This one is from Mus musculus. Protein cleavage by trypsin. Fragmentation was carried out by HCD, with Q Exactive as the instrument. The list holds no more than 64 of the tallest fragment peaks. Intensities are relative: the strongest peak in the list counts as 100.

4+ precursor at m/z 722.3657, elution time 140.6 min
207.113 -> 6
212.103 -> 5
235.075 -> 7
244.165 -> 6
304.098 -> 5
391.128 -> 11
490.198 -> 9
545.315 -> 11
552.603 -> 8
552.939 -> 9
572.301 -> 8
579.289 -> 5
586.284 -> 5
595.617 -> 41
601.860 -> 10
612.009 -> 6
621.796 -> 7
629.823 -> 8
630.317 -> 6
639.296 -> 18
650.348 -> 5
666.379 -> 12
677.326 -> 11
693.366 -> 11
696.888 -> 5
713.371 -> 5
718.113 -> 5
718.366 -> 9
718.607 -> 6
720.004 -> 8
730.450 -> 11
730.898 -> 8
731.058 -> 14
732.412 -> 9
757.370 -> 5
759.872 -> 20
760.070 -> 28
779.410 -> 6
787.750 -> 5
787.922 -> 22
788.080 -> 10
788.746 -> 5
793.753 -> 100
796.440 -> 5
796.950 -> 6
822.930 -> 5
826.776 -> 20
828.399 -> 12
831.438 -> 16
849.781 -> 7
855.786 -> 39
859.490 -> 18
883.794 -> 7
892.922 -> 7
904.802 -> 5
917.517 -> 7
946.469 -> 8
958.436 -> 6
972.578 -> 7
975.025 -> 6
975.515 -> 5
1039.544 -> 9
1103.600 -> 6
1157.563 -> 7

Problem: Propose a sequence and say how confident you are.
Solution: SSM[Oxidation]SVTSLEDELQASIQRTHPEIRR
Chance of being right: 99%

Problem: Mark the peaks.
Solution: [(235.075, "internal SM[Oxidation]"), (304.098, "b3-H2O"), (391.128, "b4-H2O"), (490.198, "b5-H2O"), (612.009, "y15+++"), (650.348, "y16+++"), (693.366, "y17+++"), (696.888, "y11++"), (718.113, "p-NH3++++"), (718.366, "p-NH3++++ isotope"), (731.058, "y18+++"), (732.412, "y12++"), (760.070, "y19+++"), (787.922, "y13-NH3++"), (793.753, "y20+++"), (796.440, "y13++"), (826.776, "y21+++"), (855.786, "y22+++"), (904.802, "y23+++"), (917.517, "y15++"), (975.025, "y16++"), (1039.544, "y17++"), (1157.563, "b21++")]

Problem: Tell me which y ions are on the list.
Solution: y11, y12, y13, y15, y16, y17, y18, y19, y20, y21, y22 and y23.

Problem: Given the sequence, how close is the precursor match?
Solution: The computed m/z is 722.3648; the error is therefore +1.2 ppm.

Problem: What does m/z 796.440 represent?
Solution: m/z 796.440: y13++, the last 13 residues (QASIQRTHPEIRR), charge 2+.